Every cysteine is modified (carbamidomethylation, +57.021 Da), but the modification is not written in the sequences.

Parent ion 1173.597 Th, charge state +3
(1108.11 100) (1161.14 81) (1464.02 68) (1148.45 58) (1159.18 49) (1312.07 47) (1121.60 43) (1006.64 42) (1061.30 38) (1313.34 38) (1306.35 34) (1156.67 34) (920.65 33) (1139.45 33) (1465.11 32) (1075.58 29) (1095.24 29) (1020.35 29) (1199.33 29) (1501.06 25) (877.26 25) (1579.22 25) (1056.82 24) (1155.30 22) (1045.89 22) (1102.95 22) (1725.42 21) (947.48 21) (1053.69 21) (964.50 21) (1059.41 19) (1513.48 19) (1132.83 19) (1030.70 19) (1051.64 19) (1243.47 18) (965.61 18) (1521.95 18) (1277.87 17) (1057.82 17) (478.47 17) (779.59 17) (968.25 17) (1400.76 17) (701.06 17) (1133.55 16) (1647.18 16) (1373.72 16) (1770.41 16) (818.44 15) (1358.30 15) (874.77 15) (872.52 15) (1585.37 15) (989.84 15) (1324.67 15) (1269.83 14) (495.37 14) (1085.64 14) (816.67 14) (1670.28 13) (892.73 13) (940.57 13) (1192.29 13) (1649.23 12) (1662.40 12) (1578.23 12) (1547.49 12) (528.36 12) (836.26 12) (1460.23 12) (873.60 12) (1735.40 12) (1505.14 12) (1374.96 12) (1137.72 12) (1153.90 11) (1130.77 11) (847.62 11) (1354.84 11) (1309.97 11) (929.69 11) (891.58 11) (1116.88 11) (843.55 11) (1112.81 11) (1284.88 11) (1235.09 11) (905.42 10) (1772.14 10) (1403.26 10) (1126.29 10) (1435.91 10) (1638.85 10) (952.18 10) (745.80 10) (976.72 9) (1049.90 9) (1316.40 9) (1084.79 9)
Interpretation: IQGM(ox)GAGFIPGILEVGILDEVVEISSNDAVEMAK at M+1
Probability correct: 60%
Peak identities: y8+ at 877.26, b9+ at 891.58, y9+ at 964.50, y10+ at 1051.64, b25++ at 1277.87, b26-H2O++ at 1312.07, b14+ at 1400.76, b31++ at 1585.37, y32++ at 1638.85

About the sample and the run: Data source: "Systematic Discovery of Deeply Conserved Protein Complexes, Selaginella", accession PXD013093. The sample was obtained from Selaginella moellendorffii. Experimental condition: run type: fraction series; material: green tissue; extract: native protein extract, size exclusion chromatography; fraction: SEC fraction 33. For digestion, trypsin was used. Measurements were performed with Orbitrap Fusion Lumos as the instrument. Fragment tolerance: 0.5 m/z.